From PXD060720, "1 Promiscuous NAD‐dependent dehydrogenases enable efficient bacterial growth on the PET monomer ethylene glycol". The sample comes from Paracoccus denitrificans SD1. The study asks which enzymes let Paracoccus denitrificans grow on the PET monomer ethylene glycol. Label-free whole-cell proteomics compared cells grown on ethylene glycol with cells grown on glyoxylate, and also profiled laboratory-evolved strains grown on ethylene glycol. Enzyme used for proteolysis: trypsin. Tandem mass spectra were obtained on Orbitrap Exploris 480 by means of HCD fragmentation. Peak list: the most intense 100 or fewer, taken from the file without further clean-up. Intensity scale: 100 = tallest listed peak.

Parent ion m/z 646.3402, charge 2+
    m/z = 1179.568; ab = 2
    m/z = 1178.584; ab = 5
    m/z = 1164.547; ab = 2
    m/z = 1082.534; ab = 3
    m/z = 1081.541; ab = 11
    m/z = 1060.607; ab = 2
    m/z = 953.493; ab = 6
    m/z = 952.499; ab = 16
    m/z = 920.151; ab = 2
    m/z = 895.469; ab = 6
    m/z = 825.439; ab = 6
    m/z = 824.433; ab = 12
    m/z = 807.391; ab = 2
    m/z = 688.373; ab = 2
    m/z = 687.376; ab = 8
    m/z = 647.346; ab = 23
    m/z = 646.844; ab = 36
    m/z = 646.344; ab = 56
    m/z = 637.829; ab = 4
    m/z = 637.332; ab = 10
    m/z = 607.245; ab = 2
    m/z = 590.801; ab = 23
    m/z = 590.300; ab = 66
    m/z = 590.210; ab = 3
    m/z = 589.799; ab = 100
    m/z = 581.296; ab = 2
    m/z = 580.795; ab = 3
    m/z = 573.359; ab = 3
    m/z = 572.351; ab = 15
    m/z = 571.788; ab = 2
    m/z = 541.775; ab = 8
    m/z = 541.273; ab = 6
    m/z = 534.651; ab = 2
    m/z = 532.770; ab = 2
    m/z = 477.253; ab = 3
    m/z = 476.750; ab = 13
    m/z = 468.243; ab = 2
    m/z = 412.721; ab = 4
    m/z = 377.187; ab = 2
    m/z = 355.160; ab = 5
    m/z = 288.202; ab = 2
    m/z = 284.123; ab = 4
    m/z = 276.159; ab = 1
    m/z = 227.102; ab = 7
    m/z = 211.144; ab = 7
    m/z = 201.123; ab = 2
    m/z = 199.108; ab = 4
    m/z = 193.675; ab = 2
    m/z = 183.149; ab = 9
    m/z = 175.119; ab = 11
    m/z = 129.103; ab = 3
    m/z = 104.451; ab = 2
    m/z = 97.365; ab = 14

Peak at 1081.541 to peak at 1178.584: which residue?
The step is 97.043; proline (P) has residue mass 97.053 and matches it.

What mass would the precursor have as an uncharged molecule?
1290.666 Da, obtained as 2 × (m/z − 1.00728).

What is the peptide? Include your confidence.
IPEGAHDGQVIR (very strong)

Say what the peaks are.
{"175.12": "y1", "288.20": "y2", "572.35": "y5", "687.38": "y6", "824.43": "y7", "412.72": "y7²⁺", "895.47": "y8", "952.50": "y9", "476.75": "y9²⁺", "1081.54": "y10", "541.27": "y10²⁺", "1178.58": "y11", "589.80": "y11²⁺", "211.14": "b2", "468.24": "b5", "580.80": "y11-H2O²⁺", "183.15": "a2", "637.33": "precursor-H2O²⁺", "646.34": "precursor²⁺", "199.11": "internal PE-CO", "227.10": "internal PE", "284.12": "internal PEG", "355.16": "internal PEGA", "607.25": "internal PEGAHD", "477.25": "y9²⁺ M+1", "541.78": "y10²⁺ M+1", "573.36": "y5 M+1", "581.30": "y11-H2O²⁺ M+1", "590.30": "y11²⁺ M+1", "590.80": "y11²⁺ M+2", "637.83": "precursor-H2O²⁺ M+1", "646.84": "precursor²⁺ M+1", "647.35": "precursor²⁺ M+2", "825.44": "y7 M+1"}

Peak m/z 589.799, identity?
At m/z 589.799 the ion is y11²⁺, which denotes the last 11 residues (PEGAHDGQVIR), charge 2+.

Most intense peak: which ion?
The peak at m/z 589.799 comes from y11²⁺, that is, the last 11 residues (PEGAHDGQVIR), charge 2+.

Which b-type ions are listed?
b2 and b5.